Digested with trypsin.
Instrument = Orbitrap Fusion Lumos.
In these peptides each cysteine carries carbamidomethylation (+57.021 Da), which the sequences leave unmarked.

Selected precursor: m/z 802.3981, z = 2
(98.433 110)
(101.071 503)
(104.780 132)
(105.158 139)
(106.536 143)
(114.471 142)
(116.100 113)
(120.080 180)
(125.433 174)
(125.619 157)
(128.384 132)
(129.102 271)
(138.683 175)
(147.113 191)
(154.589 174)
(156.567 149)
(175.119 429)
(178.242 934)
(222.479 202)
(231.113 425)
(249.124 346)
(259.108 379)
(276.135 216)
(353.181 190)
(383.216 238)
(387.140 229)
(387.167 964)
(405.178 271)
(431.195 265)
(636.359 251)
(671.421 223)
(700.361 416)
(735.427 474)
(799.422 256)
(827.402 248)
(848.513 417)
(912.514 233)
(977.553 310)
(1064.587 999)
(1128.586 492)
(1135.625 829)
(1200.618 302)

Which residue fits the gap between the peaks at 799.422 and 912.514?
They sit 113.092 apart, and that matches leucine or isoleucine (L/I) (residue mass 113.084).

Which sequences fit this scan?
- EFQASEIVM[Oxidation]GLHAR, probability 0.99

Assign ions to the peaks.
1064.59: y10-CH4SO
387.17: b3-H2O
1135.63: y11-CH4SO
101.07: immonium Q
1128.59: y10
735.43: y7-CH4SO
175.12: y1
848.51: y8-CH4SO
700.36: y6
259.11: b2-H2O
249.12: a2
977.55: y9-CH4SO
405.18: b3
799.42: y7
636.36: y6-CH4SO
383.22: y3
912.51: y8
120.08: immonium F

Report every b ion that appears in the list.
b3.